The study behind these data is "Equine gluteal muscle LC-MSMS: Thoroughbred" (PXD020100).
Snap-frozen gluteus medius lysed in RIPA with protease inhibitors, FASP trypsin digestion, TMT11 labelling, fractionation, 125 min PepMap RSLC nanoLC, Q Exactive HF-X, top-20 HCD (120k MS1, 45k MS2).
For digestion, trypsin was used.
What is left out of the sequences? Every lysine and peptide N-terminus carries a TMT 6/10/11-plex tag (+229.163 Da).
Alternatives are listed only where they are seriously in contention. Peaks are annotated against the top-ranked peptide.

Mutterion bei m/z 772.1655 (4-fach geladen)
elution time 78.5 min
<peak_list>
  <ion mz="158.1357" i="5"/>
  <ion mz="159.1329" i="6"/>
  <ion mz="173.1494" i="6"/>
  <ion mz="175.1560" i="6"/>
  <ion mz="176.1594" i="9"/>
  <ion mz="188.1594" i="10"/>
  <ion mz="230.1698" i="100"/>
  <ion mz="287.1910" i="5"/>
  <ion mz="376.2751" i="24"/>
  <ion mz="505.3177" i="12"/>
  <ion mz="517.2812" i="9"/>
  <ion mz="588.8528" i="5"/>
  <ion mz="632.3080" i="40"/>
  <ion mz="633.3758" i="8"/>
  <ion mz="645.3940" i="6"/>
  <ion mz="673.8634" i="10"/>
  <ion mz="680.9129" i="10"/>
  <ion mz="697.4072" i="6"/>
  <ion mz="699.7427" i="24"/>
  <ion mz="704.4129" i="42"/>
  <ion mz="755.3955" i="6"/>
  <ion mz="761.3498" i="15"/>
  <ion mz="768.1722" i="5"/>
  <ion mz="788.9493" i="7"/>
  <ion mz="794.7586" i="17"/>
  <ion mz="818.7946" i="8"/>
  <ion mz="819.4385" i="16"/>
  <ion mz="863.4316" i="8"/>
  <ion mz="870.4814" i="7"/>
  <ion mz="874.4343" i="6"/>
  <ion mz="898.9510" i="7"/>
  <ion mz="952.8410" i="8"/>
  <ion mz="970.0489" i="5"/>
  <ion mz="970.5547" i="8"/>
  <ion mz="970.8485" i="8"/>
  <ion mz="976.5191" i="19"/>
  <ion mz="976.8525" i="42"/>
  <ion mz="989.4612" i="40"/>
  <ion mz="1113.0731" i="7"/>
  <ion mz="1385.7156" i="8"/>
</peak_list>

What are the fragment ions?
y1 +K (376.28); y2 +E (505.32); y3 +Q (633.38); y4 +A (704.41); y5 +D (819.44); y6^2 +K (588.85); y7^2 +L (645.39); y8^2 +A (680.91); y10^2 +SE (788.95); y11^2 +Y (870.48); y12^3 +K (699.74); y15^3 +ELD (818.79); b1 +G (287.19); b3 +TE (517.28); b4 +D (632.31); b5 +E (761.35); b6 +L (874.43); b7 +D (989.46); b8^2 +K (673.86); b9^2 +Y (755.40); b11^2 +SE (863.43); b12^2 +A (898.95); b15^3 +LKD (794.76); cleaved tag (230.17)

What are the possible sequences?
GTEDELDKYSEALKDAQEK
Est. probability: 99%

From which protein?
Nucleoporin 210 like (TPM3, A0A5F5PGV6), residues 53 to 71 (shared; other genes: 1).

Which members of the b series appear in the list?
b1, b3, b4, b5, b6, b7, b8, b9, b11, b12 and b15.